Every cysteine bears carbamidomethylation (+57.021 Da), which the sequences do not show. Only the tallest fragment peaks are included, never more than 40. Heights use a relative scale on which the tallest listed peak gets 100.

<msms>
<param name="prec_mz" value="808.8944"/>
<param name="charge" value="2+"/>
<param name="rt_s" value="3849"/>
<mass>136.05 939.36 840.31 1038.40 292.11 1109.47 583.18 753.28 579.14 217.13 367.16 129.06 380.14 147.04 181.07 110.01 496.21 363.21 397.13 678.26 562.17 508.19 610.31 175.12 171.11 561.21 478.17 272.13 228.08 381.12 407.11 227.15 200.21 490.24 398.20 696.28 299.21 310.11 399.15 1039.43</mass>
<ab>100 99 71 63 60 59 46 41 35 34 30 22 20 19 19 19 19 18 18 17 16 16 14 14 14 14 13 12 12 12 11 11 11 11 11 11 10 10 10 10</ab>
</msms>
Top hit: TDYQAVVSGISEGYK (99%)
Mods: none
Calculated monoisotopic mass: 1615.7730 Da
Precursor mass error: +0.8 ppm
Share of listed intensity explained: 81%
Backbone bonds with an ion: 13 of 14
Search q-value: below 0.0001
Measured neutral mass: 1615.774 Da
Order not shown by the fragments: T1-D2
Annotated peaks: y1 (147.04), y2 (310.11), y3 (367.16), y4 (496.21), y5 (583.18), y6 (696.28), y7 (753.28), y8 (840.31), y9 (939.36), y10 (1038.40), y11 (1109.47), b2 (217.13), b3 (380.14), b4 (508.19), b5 (579.14), b6 (678.26), y1-H2O (129.06), y2-H2O (292.11), y4-H2O (478.17), y12-H2O++ (610.31), b4-H2O (490.24), b5-H2O (561.21), b5-NH3 (562.17), imm. Y (136.05), y10 13C (1039.43)

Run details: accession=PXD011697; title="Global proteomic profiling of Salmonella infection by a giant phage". Biological source: Salmonella phage SPN3US. Conditions of this sample: material: cells; medium: M9CA medium with glucose. The peptides result from digestion with trypsin. The instrument used was Orbitrap Fusion Lumos. Fragment masses are of low resolution, good to about 0.5 m/z.